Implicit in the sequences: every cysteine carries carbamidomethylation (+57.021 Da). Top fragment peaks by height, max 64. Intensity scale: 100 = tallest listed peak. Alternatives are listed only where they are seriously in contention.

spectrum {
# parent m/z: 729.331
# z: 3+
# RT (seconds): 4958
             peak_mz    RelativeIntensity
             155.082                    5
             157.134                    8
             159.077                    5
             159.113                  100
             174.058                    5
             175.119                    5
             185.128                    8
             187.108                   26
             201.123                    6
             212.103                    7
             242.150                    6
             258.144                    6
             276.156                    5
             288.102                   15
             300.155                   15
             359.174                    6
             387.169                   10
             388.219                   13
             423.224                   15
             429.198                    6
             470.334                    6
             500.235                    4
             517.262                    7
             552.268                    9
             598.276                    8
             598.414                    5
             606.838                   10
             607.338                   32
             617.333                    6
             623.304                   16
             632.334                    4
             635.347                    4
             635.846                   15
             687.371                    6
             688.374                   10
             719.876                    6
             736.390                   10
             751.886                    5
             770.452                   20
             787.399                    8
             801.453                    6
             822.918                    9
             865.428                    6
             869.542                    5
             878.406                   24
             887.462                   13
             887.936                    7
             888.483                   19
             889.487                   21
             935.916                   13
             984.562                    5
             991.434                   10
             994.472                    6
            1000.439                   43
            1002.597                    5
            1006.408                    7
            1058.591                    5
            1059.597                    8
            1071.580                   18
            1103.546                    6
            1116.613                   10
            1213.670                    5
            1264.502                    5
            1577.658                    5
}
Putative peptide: SVEDERPYTDEELAEFEK
Confidence: 99%
Close rivals: none
Modifications: none | Matched intensity: 40% | From protein: EF-hand domain-containing protein (NEMVEDRAFT_v1g98857, A7RZI2) | Residues: 322-339 | Taxon: Nematostella vectensis | Observed mass: 2184.971 Da | Stretches of unproven order: S1-V2, E5-D10, E17-K18
Ion assignments: 159.11 a2+; 1000.44 y16++; 187.11 b2+; 878.41 y14++; 623.30 y5+; 423.22 y3+; 935.92 y15++; 736.39 y6+; 991.43 y16-H2O++; 552.27 y4+; 865.43 y7+; 258.14 y2-H2O+; 994.47 y8+; 276.16 y2+

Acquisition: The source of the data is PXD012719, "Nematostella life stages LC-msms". Origin (species): Nematostella vectensis. Enzyme used for proteolysis: trypsin. Precursors were fragmented using HCD; instrument: Q Exactive.